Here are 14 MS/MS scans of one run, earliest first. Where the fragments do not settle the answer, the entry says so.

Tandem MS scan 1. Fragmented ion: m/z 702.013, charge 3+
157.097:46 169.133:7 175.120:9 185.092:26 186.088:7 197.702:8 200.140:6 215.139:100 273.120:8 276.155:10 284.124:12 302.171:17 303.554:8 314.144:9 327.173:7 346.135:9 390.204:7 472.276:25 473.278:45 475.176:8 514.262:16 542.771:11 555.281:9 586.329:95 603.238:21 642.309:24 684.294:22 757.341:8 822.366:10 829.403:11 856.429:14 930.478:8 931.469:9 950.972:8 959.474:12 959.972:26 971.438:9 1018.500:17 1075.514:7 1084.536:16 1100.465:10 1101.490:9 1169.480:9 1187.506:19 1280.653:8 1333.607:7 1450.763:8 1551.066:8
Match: SPPASGHSTPVGPTQDPVSQR via the M+2 peak, 0.90
Chemical formula: C88H140N28O32
Share of listed intensity explained: 41%
Precursor neutral mass: 2103.017 Da (M+2 peak)
Peak annotations:
175.120,y1
390.204,y3
586.329,y5
829.403,y7
514.262,y9++
1084.536,y10
542.771,y10++
1280.653,y12
959.474,y19++
185.092,b2
822.366,b9
1018.500,b11
1075.514,b12
950.972,y19-NH3++
157.097,a2
959.972,y19++ M+1

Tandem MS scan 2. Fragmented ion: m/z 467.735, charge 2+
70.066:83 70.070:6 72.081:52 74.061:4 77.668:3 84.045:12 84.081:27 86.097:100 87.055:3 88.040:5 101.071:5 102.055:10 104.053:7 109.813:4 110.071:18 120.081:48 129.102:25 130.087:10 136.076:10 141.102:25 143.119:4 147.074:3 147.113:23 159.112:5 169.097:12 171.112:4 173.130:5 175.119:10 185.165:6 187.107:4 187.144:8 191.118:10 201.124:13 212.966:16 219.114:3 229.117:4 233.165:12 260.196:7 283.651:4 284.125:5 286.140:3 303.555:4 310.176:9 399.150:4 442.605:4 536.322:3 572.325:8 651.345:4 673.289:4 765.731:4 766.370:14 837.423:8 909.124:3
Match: PADDFTLR, 0.65
Precursor neutral mass: 933.455 Da
Peak annotations:
175.119,y1
536.322,y4
651.345,y5
766.370,y6
837.423,y7
169.097,b2
284.125,b3
399.150,b4
141.102,a2
70.066,imm(P)
74.061,imm(T)
86.097,imm(L/I)
88.040,imm(D)
120.081,imm(F)

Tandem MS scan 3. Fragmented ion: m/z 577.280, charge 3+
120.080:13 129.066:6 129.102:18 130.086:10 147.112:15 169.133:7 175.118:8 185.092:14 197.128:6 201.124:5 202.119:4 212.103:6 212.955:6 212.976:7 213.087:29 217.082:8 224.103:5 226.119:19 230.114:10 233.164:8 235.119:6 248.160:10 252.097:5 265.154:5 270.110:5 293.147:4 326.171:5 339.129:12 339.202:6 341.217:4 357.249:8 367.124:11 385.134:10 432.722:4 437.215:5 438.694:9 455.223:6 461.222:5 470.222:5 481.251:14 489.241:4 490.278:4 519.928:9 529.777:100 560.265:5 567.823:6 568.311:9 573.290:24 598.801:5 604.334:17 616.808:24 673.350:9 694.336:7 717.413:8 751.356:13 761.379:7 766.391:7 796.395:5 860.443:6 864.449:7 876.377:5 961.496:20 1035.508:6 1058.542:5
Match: N(deam)GPDLSSPPLGPHGGNGR, 0.98
Chemical formula: C72H112N24O26
Share of listed intensity explained: 50%
Precursor neutral mass: 1728.818 Da
Peak annotations:
175.118,y1
694.336,y7
751.356,y8
864.449,y9
432.722,y9++
961.496,y10
481.251,y10++
1058.542,y11
529.777,y11++
573.290,y12++
616.808,y13++
673.350,y14++
519.928,y16+++
270.110,b3
385.134,b4
252.097,b3-H2O
367.124,b4-H2O
185.092,internal-SP
201.124,internal-LS
213.087,internal-PD
235.119,internal-PH
326.171,internal-PDL

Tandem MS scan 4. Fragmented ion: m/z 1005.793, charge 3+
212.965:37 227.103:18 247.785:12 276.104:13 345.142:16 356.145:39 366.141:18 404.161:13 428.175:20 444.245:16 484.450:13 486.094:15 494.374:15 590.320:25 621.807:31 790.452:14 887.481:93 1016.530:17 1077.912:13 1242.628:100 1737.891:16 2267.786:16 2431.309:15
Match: SPENPELQM(ox)QQESQEPEEPSLGGTEVK via the M+2 peak, 0.55
Precursor neutral mass: 3014.357 Da (M+2 peak)
Peak annotations:
590.320,y6
887.481,y9
444.245,y9++
1016.530,y10
1242.628,y12
621.807,y12++
428.175,b4
227.103,internal-PE
345.142,internal-QES
356.145,internal-EPE
404.161,internal-QM(ox)Q

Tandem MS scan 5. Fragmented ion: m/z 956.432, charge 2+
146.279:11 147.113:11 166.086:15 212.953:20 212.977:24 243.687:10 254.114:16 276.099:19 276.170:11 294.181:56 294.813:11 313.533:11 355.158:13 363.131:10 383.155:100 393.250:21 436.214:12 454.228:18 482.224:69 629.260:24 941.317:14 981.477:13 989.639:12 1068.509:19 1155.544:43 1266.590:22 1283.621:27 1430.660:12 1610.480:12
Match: VN(-nh3)GEVM(ox)QSSNTNQMVFK, 0.70
Precursor neutral mass: 1910.849 Da
Peak annotations:
147.113,y1
294.181,y2
393.250,y3
981.477,y8
1068.509,y9
1155.544,y10
254.114,b3
383.155,b4
482.224,b5
629.260,b6
276.170,y2-H2O
1266.590,y11-NH3
355.158,a4
454.228,a5
276.099,internal-M(ox)Q
363.131,internal-M(ox)QS

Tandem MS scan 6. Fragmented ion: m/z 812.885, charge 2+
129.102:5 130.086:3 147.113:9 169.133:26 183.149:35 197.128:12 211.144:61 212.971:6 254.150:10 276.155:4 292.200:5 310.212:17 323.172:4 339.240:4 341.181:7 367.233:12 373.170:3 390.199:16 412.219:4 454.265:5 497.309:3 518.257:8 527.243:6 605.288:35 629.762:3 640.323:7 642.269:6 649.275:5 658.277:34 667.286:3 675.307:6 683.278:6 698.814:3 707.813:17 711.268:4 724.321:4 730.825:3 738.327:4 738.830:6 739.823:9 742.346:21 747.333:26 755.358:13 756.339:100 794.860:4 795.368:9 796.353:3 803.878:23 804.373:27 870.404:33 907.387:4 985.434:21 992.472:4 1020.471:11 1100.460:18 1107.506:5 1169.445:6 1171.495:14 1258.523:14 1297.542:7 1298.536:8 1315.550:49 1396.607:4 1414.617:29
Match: LPVGSADDGAHSQNEK, 0.99
Chemical formula: C66H105N21O27
Share of listed intensity explained: 93%
Precursor neutral mass: 1623.755 Da
Peptide ends: one end was not made by the enzyme
Peak annotations:
147.113,y1
276.155,y2
390.199,y3
518.257,y4
605.288,y5
742.346,y6
870.404,y8
985.434,y9
1100.460,y10
1171.495,y11
1258.523,y12
629.762,y12++
1315.550,y13
658.277,y13++
1414.617,y14
707.813,y14++
756.339,y15++
211.144,b2
310.212,b3
367.233,b4
454.265,b5
640.323,b7
755.358,b8
1020.471,b11
1107.506,b12
675.307,b14++
739.823,b15++
129.102,y1-H2O
130.086,y1-NH3
373.170,y3-NH3
795.368,y7-H2O
796.353,y7-NH3
1297.542,y13-H2O
1298.536,y13-NH3
649.275,y13-H2O++
1396.607,y14-H2O
698.814,y14-H2O++
747.333,y15-H2O++
292.200,b3-H2O
730.825,b15-H2O++
183.149,a2
339.240,a4
992.472,a11
803.878,precursor-H2O++
804.373,precursor-NH3++
169.133,internal-PV-CO
197.128,internal-PV
254.150,internal-PVG
341.181,internal-PVGS
412.219,internal-PVGSA
527.243,internal-PVGSAD

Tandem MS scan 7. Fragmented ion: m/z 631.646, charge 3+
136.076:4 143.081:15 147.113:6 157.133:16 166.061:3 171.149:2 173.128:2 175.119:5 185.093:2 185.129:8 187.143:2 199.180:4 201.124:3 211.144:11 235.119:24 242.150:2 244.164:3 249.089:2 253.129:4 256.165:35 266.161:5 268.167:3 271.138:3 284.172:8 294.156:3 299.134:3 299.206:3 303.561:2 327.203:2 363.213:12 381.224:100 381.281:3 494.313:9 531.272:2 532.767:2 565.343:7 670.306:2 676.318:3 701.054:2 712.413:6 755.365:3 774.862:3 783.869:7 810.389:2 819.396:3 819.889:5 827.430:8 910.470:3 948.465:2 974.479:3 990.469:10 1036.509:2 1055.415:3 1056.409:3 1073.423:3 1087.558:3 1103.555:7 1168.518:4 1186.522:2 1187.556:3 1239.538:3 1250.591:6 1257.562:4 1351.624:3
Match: AALAGGTTM(ox)IM(diox)DFAIPHK, 0.90
Chemical formula: C82H133N21O26S2
Share of listed intensity explained: 77%
Precursor neutral mass: 1891.916 Da
Peak annotations:
147.113,y1
284.172,y2
381.224,y3
494.313,y4
565.343,y5
712.413,y6
827.430,y7
990.469,y8
1103.555,y9
1250.591,y10
1351.624,y11
676.318,y11++
755.365,y13++
783.869,y14++
819.396,y15++
143.081,b2
256.165,b3
327.203,b4
266.161,y2-H2O
363.213,y3-H2O
774.862,y14-H2O++
810.389,y15-H2O++
299.206,a4
157.133,internal-AL-CO
185.129,internal-AL
211.144,internal-IP
235.119,internal-PH
242.150,internal-LAG
249.089,internal-TM(ox)

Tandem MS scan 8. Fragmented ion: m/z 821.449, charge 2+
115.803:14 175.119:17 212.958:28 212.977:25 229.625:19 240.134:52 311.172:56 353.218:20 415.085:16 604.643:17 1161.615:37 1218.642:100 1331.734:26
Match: no reliable match
Precursor neutral mass: 1640.883 Da

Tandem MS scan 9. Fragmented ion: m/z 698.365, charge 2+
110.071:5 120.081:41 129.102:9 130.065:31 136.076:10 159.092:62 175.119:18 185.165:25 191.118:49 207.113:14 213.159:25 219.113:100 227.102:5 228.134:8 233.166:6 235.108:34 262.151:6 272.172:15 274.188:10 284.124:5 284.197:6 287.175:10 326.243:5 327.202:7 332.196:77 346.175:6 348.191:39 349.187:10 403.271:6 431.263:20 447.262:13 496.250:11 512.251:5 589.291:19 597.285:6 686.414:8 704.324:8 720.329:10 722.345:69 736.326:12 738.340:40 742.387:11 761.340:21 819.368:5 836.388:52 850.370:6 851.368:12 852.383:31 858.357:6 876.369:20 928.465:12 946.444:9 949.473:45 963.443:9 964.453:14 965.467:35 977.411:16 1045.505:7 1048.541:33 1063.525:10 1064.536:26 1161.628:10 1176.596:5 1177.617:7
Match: AFIVLNP(ox)EFSSR, 0.50
Precursor neutral mass: 1394.715 Da
Peak annotations:
175.119,y1
262.151,y2
496.250,y4
738.340,y6
852.383,y7
965.467,y8
1064.536,y9
1177.617,y10
219.113,b2
332.196,b3
431.263,b4
720.329,y6-H2O
191.118,a2
403.271,a4
326.243,internal-IVL
327.202,internal-VLN
120.081,imm(F)

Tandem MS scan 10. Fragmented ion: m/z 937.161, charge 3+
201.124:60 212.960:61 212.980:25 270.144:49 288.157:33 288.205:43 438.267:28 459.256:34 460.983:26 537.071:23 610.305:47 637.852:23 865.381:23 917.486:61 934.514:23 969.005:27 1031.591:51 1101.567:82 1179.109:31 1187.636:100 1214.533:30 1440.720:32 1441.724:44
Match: SLSFPILNPALSQPNQPSPPLPGSHGR via the M+1 peak, 0.85
Chemical formula: C126H198N36O37
Share of listed intensity explained: 63%
Precursor neutral mass: 2808.461 Da (M+1 peak)
Peak annotations:
610.305,y6
917.486,y9
459.256,y9++
1101.567,y11
1440.720,y14
969.005,y19++
1187.636,y23++
201.124,b2
288.157,b3
1179.109,y23-NH3++
270.144,b3-H2O
1441.724,y14 M+1

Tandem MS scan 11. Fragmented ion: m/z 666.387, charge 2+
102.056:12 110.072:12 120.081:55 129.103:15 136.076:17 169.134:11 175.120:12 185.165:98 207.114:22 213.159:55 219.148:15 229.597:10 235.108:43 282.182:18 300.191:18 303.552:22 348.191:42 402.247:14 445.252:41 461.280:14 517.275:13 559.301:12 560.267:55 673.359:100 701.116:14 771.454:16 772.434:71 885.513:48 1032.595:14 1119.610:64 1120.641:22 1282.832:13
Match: LVSFLVIN(deam)NVGR, 0.95
Chemical formula: C61H102N16O17
Share of listed intensity explained: 71%
Precursor neutral mass: 1330.759 Da
Peak annotations:
175.120,y1
445.252,y4
673.359,y6
772.434,y7
885.513,y8
1032.595,y9
1119.610,y10
213.159,b2
300.191,b3
282.182,b3-H2O
185.165,a2
207.114,internal-SF-CO
235.108,internal-SF
348.191,internal-SFL
120.081,imm(F)

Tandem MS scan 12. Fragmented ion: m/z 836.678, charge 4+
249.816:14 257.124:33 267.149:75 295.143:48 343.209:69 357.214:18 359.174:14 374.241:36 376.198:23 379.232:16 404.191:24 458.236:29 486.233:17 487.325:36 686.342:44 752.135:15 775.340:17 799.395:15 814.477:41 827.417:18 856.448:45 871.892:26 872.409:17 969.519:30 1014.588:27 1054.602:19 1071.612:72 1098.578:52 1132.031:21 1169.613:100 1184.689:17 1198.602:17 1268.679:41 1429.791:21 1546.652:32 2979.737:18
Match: FFVDGQWTHDPSEPVVTSQLGTVNNVIQVK via the M+2 peak, 0.90
Chemical formula: C151H229N39O47
Share of listed intensity explained: 39%
Precursor neutral mass: 3342.683 Da (M+2 peak)
Peak annotations:
374.241,y3
487.325,y4
814.477,y7
1014.588,y9
1071.612,y10
1184.689,y11
295.143,b2
1546.652,b13
871.892,b15++
357.214,y3-NH3
376.198,b3-H2O
267.149,a2

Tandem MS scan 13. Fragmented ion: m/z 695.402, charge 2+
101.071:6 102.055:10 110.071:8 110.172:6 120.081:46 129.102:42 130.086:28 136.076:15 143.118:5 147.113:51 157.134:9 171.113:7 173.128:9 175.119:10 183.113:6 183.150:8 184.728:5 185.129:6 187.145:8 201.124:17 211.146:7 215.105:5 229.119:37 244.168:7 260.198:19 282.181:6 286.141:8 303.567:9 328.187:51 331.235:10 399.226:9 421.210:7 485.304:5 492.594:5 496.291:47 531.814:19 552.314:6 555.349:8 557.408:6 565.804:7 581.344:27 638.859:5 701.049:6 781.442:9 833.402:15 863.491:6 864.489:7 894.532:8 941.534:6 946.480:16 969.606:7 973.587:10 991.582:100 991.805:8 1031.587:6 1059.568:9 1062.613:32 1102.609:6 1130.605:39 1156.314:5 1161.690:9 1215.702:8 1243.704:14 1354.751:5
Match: LDVAPISDIIAIK and a sodium ion in place of a proton (+21.982 Da), position not fixed by the fragments, 0.90
Precursor neutral mass: 1388.789 Da
Peak annotations:
147.113,y1
260.198,y2
331.235,y3
557.408,y5
781.442,y7
894.532,y8
991.582,y9
496.291,y9++
1062.613,y10
531.814,y10++
1161.690,y11
581.344,y11++
638.859,y12++
229.119,b2
328.187,b3
399.226,b4
833.402,b8
946.480,b9
1059.568,b10
1130.605,b11
1243.704,b12
129.102,y1-H2O
130.086,y1-NH3
973.587,y9-H2O
201.124,a2
1102.609,a11
1215.702,a12
143.118,internal-VA-CO
157.134,internal-IA-CO
171.113,internal-VA
183.150,internal-PI-CO
185.129,internal-IA
211.146,internal-PI
215.105,internal-DV
282.181,internal-API
286.141,internal-DVA

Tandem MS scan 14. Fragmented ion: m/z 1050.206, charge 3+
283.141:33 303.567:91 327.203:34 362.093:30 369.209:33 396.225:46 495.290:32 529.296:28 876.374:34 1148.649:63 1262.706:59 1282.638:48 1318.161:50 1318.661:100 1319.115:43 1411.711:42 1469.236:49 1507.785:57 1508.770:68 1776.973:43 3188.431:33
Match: LVNSVAGC(pam)ADDALAGLVAC(pam)NPSLQLLQGHR via the M+1 peak, 0.60
Precursor neutral mass: 3147.596 Da (M+1 peak)
Peak annotations:
1148.649,y10
1262.706,y11
1507.785,y13
1776.973,y16
1282.638,y24++
1318.161,y25++
327.203,b3
1508.770,y29-H2O++
396.225,b4-H2O
495.290,b5-H2O
1318.661,y25++ M+1

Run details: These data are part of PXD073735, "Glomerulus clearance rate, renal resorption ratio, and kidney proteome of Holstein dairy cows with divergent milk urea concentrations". Organism: Bos taurus. Experimental condition: strain: German Holstein; material: kidney cortex and medulla; medium: total mixed ration, 15% crude protein. Enzyme: trypsin. Tandem mass spectra were obtained on Q Exactive HF.